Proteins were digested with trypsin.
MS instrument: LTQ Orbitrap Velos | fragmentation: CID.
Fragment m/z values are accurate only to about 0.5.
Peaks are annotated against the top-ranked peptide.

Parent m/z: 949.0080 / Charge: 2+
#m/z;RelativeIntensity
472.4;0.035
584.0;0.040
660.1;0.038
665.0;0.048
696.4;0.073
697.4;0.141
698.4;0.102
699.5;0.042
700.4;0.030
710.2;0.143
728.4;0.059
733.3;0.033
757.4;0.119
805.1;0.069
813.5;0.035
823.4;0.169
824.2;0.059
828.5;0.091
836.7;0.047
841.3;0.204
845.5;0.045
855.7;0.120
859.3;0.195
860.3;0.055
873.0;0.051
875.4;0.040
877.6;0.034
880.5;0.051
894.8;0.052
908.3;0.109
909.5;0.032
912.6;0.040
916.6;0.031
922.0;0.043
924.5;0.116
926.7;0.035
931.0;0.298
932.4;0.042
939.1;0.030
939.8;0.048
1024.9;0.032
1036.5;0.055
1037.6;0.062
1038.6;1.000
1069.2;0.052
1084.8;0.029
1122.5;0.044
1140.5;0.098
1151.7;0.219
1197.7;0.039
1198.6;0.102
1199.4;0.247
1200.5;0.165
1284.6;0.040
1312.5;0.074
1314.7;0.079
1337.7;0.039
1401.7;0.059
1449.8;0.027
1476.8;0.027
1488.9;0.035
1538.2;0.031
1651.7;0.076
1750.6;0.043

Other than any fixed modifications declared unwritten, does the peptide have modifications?
No, none to report.

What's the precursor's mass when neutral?
The neutral mass is 1896.001 Da, from (m/z − 1.00728) × 2.

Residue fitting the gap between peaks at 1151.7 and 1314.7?
Taking the difference yields 163.0, in agreement with tyrosine (Y), residue mass 163.1.

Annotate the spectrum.
472.4 -> y4, 700.4 -> y6 +NN, 757.4 -> y7 +G, 828.5 -> y8 +A, 1038.6 -> y10 +PL, 1151.7 -> y11 +L, 1314.7 -> y12 +Y, 1401.7 -> y13 +S, 1488.9 -> y14 +S, 859.3 -> b8, 1140.5 -> b11 +PLA, 1197.7 -> b12 +G, 1651.7 -> b16, 924.5 -> y9-NH3, 728.4 -> b7-H2O, 841.3 -> b8-H2O, 1122.5 -> b11-H2O, 860.3 -> b8 isotope

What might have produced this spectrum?
SYSASSYLPLAGNNLIVK [confident, 99%]

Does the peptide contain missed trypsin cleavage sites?
Count: 0.